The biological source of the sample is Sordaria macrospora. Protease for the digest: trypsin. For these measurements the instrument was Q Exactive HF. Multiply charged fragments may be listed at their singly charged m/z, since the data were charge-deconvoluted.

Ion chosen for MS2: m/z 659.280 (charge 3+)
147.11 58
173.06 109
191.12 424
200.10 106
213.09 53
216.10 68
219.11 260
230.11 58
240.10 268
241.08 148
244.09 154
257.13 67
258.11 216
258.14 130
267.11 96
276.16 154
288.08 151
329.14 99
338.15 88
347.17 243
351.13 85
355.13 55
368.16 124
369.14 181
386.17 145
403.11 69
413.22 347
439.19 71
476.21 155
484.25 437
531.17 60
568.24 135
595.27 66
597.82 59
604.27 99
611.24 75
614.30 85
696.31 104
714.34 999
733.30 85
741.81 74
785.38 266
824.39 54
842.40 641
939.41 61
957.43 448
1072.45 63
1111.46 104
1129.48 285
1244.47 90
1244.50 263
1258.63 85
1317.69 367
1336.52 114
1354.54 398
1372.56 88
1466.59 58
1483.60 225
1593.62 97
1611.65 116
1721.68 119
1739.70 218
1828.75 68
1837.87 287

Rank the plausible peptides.
FAQEQQDGDDGATEAHEK
Est. probability: 99%

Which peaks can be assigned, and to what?
mz,ion
147.11,y1
173.06,int DG
191.12,a2
200.10,int AQ
216.10,int QD-CO
219.11,b2
230.11,int GAT
240.10,int QE-H2O
244.09,int QD
257.13,int QQ
258.11,int QE
258.14,y2-H2O
267.11,int HE
276.16,y2
288.08,int DGD
329.14,int AQE
338.15,int EAH
347.17,b3
368.16,int QEQ-H2O
386.17,int QEQ
403.11,int DGDD
413.22,y3
439.19,int TEAH
476.21,b4
484.25,y4
604.27,b5
714.34,y6
741.81,y14-H2O^2
785.38,y7
824.39,y8-H2O
842.40,y8
957.43,y9
1072.45,y10
1111.46,y11-H2O
1129.48,y11
1244.47,b12-H2O
1244.50,y12
1354.54,y13-H2O
1372.56,y13
1483.60,y14-NH3
1611.65,y15-H2O
1828.75,y17

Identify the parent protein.
Uncharacterized protein (SMACR_03465, A0A8S8ZXP4), residues 464 to 481.

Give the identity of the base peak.
m/z 714.34: y6, the last 6 residues (TEAHEK), charge 1+.

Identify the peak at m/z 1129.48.
What appears at m/z 1129.48 is y11, namely the last 11 residues (GDDGATEAHEK), charge 1+.

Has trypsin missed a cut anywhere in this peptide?
Zero missed sites.